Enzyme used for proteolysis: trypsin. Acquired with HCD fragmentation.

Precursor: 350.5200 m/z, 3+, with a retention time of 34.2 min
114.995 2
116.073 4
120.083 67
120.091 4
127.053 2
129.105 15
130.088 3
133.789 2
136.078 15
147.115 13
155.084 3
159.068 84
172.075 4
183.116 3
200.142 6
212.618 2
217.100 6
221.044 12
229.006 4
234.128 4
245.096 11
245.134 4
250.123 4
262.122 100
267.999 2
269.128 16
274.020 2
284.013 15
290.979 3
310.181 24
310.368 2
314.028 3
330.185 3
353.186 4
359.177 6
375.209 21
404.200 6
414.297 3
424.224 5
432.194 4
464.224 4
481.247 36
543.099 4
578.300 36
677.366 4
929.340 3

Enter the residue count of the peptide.
It contains 9 residues.

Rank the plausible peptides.
- FNLPPGNYK [0.99]

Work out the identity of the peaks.
imm F 120.083, y_1-H2O 129.105, y_1-NH3 130.088, imm Y 136.078, y_1 147.115, internal PG 155.084, internal GN 172.075, y_3 2+ 212.618, a_2 234.128, b_2-NH3 245.096, b_2 262.122, internal PGN 269.128, y_2 310.181, b_3 375.209, y_3 424.224, internal PGNY 432.194, y_4-NH3 464.224, y_4 481.247, y_5 578.300

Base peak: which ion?
m/z 262.122 is b_2: the first 2 residues (FN), charge 1+.

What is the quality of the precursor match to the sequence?
The computed m/z is 350.5187; the error is therefore +3.8 ppm.

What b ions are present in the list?
b2 and b3.